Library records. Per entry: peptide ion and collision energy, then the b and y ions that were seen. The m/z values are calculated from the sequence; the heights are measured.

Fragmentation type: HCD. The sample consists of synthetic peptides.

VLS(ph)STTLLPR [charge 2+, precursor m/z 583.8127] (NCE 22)
175.119/5 [y1]
213.160/58 [b2]
272.172/79 [y2]
380.158/18 [b3]
385.256/58 [y3]
498.340/18 [y4]
534.278/43 [y9²⁺]
568.238/3 [b5]
599.388/33 [y5]
669.286/3 [b6]
700.435/19 [y6]
782.370/10 [b7]
787.467/22 [y7]
895.454/11 [b8]
954.466/100 [y8]
1067.550/5 [y9]

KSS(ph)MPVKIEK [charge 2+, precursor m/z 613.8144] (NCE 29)
147.113/60 [y1]
216.134/45 [b2]
276.155/64 [y2]
383.133/14 [b3]
389.239/43 [y3]
476.240/9 [b8²⁺]
514.173/7 [b4]
517.334/29 [y4]
540.762/26 [b9²⁺]
710.294/19 [b6]
713.456/100 [y6]
838.389/29 [b7]
844.496/88 [y7]
951.473/10 [b8]
1011.494/19 [y8]
1080.516/34 [b9]
1098.526/28 [y9]

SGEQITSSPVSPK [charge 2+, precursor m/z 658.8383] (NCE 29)
145.061/7 [b2]
147.113/7 [y1]
244.166/17 [y2]
274.103/17 [b3]
331.198/12 [y3]
402.162/31 [b4]
515.246/9 [b5]
527.319/16 [y5]
614.351/14 [y6]
616.294/2 [b6]
701.383/29 [y7]
802.430/100 [y8]
915.515/43 [y9]
1043.573/9 [y10]

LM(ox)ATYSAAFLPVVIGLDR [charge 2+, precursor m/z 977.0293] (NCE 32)
175.119/21 [y1]
261.127/38 [b2]
290.146/4 [y2]
332.164/21 [b3]
403.230/2 [y3]
433.212/11 [b4]
460.251/20 [y4]
573.336/12 [y5]
596.275/4 [b5]
754.344/3 [b7]
771.472/3 [y7]
868.525/100 [y8]
981.609/40 [y9]
1128.678/62 [y10]
1199.715/59 [y11]
1270.752/42 [y12]
1357.784/65 [y13]
1520.847/33 [y14]
1621.895/16 [y15]
1692.932/17 [y16]

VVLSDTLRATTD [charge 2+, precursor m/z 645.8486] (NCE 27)
134.045/2 [y1]
199.144/100 [b2]
235.092/20 [y2]
312.228/16 [b3]
336.140/2 [y3]
399.260/5 [b4]
407.177/2 [y4]
478.282/2 [b9²⁺]
514.287/3 [b5]
546.780/20 [y10²⁺]
563.278/10 [y5]
596.314/2 [y11²⁺]
615.335/2 [b6]
676.362/9 [y6]
777.410/15 [y7]
884.520/5 [b8]
892.437/24 [y8]
955.557/5 [b9]
979.469/70 [y9]
1056.605/11 [b10]
1092.553/93 [y10]
1191.622/5 [y11]

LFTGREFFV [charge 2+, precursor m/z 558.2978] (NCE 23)
118.086/13 [y1]
261.160/27 [b2]
265.155/14 [y2]
362.207/3 [b3]
412.223/6 [y3]
426.224/4 [b7²⁺]
428.222/3 [y7²⁺]
499.758/12 [b8²⁺]
501.756/4 [y8²⁺]
704.373/2 [b6]
754.388/15 [y6]
851.441/32 [b7]
855.436/100 [y7]
998.509/23 [b8]
1002.504/14 [y8]

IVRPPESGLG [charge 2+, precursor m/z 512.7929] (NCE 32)
213.160/4 [b2]
406.717/100 [y8²⁺]
656.325/2 [y7]
812.426/25 [y8]
836.462/8 [b8]

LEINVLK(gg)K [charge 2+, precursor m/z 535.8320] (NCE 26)
147.113/12 [y1]
243.134/100 [b2]
356.218/12 [b3]
389.251/18 [y2]
414.769/28 [y6²⁺]
470.261/9 [b4]
502.335/41 [y3]
569.329/12 [b5]
601.403/23 [y4]
682.413/6 [b6]
715.446/66 [y5]
828.530/93 [y6]
924.551/3 [b7]
957.573/18 [y7]

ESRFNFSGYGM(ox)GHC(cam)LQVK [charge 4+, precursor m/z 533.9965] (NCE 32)
147.113/39 [y1]
244.166/10 [y4²⁺]
246.181/22 [y2]
317.651/3 [b5²⁺]
373.183/7 [b3]
374.240/9 [y3]
391.185/6 [b6²⁺]
392.710/7 [y6²⁺]
403.523/7 [y10³⁺]
421.221/12 [y7²⁺]
434.701/3 [b7²⁺]
487.324/9 [y4]
494.739/9 [y8²⁺]
520.251/11 [b4]
523.250/77 [y9²⁺]
604.781/37 [y10²⁺]
633.292/100 [y11²⁺]
634.294/85 [b5]
639.635/2 [y16³⁺]
647.354/24 [y5]
668.645/5 [y17³⁺]
676.808/54 [y12²⁺]
750.342/4 [y13²⁺]
781.363/19 [b6]
784.413/9 [y6]
841.435/20 [y7]
925.416/6 [b8]
1045.492/5 [y9]

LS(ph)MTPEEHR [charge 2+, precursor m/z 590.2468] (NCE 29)
175.119/6 [y1]
281.090/3 [b2]
312.178/11 [y2]
334.162/30 [y5²⁺]
384.685/11 [y6²⁺]
441.220/4 [y3]
450.206/3 [y7²⁺]
533.705/2 [y8²⁺]
570.263/2 [y4]
667.316/100 [y5]
768.363/23 [y6]
899.404/7 [y7]

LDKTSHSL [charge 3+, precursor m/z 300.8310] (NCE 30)
110.071/100 [Imm-H]
132.102/44 [y1]
219.134/51 [y2]
336.687/13 [y6²⁺]
356.193/39 [y3]
385.196/28 [b7²⁺]
394.201/29 [y7²⁺]
443.225/24 [y4]
544.273/58 [y5]